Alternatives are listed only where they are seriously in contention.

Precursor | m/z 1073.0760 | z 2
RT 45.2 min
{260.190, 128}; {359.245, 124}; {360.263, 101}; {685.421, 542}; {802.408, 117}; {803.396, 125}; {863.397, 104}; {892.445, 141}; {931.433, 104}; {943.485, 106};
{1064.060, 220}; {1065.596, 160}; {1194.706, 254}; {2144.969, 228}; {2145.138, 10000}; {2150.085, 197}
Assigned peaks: y7 (685.42) | y12 (1194.71) | prec-H2O++ (1064.06) | prec (2145.14)
Rank 1: APTATSSTYAGPIELPTGAVLK (60%) / none of these (40%)
Precursor neutral mass: 2144.137 Da

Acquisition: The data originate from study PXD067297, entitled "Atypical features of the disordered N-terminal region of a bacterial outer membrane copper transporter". Species of origin: Caulobacter vibrioides NA1000. Sample details: strain: NA1000; medium: PYE. Digestion: trypsin. For these measurements the instrument was timsTOF Pro.